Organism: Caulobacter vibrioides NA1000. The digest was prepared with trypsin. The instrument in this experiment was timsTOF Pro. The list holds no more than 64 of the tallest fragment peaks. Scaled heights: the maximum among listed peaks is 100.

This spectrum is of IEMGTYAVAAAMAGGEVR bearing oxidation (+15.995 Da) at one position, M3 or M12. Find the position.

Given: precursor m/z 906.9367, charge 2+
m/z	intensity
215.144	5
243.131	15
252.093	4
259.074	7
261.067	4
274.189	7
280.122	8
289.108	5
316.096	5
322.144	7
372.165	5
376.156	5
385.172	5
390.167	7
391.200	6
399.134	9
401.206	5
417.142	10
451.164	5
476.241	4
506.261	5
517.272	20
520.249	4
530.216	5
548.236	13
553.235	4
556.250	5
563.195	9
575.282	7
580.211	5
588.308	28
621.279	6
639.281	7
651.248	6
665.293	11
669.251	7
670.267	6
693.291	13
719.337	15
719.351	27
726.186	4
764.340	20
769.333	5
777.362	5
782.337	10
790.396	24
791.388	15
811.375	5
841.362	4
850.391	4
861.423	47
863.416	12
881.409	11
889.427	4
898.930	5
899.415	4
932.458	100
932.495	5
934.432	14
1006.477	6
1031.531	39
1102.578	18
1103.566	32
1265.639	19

The site is M3: IEM(+15.99)GTYAVAAAMAGGEVR. The ions y(9) at 861.423, y(10) at 932.458 and y(11) at 1031.531 fit M3 and not M12.

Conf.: 99%
Peak annotations:
m/z 932.46: y(10)
m/z 861.42: y(9)
m/z 1031.53: y(11)
m/z 588.31: y(6)
m/z 719.35: y(7)
m/z 790.40: y(8)
m/z 517.27: y(5)
m/z 764.34: b(7)-H2O
m/z 1265.64: y(13)
m/z 1102.58: y(12)
m/z 243.13: b(2)
m/z 934.43: b(9)-H2O
m/z 548.24: b(5)
m/z 693.29: b(6)-H2O
m/z 881.41: b(8)
m/z 782.34: b(7)
m/z 390.17: b(3)
m/z 274.19: y(2)
m/z 372.17: b(3)-H2O
m/z 777.36: y(16)-NH3++
m/z 850.39: y(17)++